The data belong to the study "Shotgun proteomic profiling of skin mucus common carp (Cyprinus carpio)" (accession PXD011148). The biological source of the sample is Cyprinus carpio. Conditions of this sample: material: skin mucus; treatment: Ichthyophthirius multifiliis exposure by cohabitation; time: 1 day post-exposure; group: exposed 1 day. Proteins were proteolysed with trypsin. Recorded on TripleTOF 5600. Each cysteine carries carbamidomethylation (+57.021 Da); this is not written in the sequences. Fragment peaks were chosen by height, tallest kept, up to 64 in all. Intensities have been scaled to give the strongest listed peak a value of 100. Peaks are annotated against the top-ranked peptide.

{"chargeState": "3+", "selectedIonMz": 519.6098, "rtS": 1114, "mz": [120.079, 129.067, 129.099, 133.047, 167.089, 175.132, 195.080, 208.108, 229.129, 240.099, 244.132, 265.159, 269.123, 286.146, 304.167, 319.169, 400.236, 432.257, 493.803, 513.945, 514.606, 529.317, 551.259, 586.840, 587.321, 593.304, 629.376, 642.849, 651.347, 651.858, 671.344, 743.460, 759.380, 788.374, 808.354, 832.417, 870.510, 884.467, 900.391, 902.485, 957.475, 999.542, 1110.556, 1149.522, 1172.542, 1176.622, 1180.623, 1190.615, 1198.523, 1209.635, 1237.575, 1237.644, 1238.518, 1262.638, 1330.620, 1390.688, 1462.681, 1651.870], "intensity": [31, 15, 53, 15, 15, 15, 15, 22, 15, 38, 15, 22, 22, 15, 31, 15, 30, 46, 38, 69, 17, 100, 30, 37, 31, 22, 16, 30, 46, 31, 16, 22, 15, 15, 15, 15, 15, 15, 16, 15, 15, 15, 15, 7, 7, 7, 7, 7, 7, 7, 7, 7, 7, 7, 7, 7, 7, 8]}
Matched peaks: y4++ 265.159 | y3 432.257 | y4 529.317 | b6 759.380 | b8 957.475
Matches:
1. KEICLDPTAPWVK (confidence 90%)
Modified residues: only the fixed ones | Chemical formula: C71H113N17O20S | Matched intensity: 16% | Bond coverage: 4 of 12 | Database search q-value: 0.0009 | Measured neutral mass: 1555.808 Da | Order taken from the database: K1-D6, P7-T8, W11-K13